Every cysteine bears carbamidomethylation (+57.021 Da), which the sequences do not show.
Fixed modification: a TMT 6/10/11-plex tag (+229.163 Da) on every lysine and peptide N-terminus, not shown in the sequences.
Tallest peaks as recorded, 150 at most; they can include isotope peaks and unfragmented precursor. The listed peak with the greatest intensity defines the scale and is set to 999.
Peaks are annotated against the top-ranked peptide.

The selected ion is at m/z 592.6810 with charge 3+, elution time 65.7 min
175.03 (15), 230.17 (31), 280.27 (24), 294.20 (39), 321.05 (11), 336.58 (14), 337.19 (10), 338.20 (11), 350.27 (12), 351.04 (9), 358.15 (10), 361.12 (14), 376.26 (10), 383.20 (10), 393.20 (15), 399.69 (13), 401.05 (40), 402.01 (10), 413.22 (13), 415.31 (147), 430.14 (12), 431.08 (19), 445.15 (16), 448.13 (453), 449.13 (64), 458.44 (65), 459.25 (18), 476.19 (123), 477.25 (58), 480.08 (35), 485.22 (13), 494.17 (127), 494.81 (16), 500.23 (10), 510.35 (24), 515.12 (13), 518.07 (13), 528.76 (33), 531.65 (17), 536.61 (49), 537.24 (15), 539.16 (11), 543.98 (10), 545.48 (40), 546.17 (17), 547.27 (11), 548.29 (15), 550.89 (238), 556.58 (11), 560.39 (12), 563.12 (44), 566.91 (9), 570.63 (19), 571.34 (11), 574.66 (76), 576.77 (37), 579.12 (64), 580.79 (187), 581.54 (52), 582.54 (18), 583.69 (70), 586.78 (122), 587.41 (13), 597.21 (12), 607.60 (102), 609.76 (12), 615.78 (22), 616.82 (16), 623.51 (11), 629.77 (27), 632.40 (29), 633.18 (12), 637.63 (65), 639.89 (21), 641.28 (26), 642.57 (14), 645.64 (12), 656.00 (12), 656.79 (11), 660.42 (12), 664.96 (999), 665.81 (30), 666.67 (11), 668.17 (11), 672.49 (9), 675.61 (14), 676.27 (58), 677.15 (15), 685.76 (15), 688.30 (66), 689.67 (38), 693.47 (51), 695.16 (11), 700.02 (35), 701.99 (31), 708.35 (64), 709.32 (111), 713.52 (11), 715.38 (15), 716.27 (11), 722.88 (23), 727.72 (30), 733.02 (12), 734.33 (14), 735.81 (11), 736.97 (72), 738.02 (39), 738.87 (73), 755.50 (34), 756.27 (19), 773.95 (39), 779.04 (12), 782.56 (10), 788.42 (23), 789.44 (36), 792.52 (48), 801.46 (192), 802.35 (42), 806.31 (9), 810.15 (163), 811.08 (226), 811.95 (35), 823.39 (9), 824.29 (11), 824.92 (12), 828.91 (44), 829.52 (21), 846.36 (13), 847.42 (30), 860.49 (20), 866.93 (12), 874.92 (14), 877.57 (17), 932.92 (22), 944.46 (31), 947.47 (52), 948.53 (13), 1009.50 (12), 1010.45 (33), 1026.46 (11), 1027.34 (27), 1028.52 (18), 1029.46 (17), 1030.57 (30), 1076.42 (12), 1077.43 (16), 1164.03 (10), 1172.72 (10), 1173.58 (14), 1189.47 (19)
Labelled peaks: 448.13 (y4) | 563.12 (y5 +D) | 676.27 (y6 +L) | 789.44 (y7 +L) | 947.47 (y9 +SA) | 829.52 (b3 +KIE) | 415.31 (b3^2) | 494.17 (b5^2 +SA) | 550.89 (b6^2 +L) | 607.60 (b7^2 +L) | 664.96 (b8^2 +D) | 693.47 (b9^2 +G) | 736.97 (b10^2 +S) | 801.46 (b11^2 or a3) | 449.13 (y4 iso1) | 677.15 (y6 iso1) | 948.53 (y9 iso1)
ID: KIESALLDGSER (confident)
Precursor mass error: +1.0 ppm
Explained intensity: 41%
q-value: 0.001
Species: Homo sapiens
Neutral mass: 1775.021 Da
Specificity: one end was not made by the enzyme
Order not shown by the fragments: K1-E3, S4-A5, E11-R12

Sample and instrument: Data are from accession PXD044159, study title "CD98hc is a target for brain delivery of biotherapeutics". Biological source: Homo sapiens. Enzymatic digestion was performed using trypsin. Instrument and fragmentation method: Orbitrap Fusion, CID. Low-resolution MS/MS; allow 0.5 m/z on fragment masses.